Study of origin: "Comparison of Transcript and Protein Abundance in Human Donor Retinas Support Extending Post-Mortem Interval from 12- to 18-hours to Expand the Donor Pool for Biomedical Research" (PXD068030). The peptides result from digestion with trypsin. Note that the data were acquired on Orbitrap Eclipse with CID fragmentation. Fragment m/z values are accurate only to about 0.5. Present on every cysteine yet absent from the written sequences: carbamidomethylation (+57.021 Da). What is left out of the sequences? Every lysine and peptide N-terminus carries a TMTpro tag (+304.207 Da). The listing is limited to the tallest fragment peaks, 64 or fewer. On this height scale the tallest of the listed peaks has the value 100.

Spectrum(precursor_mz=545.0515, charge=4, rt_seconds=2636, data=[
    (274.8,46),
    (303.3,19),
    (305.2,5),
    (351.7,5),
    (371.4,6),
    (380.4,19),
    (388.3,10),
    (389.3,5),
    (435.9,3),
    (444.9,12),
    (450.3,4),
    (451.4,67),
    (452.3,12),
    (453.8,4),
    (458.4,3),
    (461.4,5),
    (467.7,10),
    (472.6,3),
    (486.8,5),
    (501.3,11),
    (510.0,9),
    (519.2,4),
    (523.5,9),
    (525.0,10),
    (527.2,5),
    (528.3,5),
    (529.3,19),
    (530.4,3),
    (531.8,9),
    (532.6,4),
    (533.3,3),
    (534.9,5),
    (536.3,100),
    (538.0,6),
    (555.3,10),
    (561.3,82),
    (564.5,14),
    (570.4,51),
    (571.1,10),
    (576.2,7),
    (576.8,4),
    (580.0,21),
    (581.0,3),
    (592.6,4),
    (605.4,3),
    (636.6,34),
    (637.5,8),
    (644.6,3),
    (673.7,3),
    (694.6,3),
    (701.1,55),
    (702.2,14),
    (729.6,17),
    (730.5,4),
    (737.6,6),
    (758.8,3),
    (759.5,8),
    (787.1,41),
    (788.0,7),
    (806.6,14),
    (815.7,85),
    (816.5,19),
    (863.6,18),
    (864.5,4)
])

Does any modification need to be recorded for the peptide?
No reportable modification.

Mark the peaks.
274.8 -> y2^2, 303.3 -> y3^2, 451.4 -> y1, 452.3 -> y1 M+1, 501.3 -> y7-18^2, 523.5 -> b6^2, 555.3 -> b2, 580.0 -> b7^2, 605.4 -> y3, 636.6 -> b8^2, 701.1 -> b9^2, 729.6 -> b10^2, 759.5 -> y5-18, 787.1 -> b11^2, 806.6 -> b12-18^2, 815.7 -> b12^2

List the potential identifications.
IHCTQTLLEGDGPK
Reliability: 0.99

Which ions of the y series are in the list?
y1, y2 and y3.

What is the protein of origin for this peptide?
Cellular retinoic acid-binding protein 1 (CRABP1, P29762), residues 94 to 107.

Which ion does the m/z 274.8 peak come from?
Ion y2^2 is the peak at m/z 274.8: the last 2 residues (PK), charge 2+.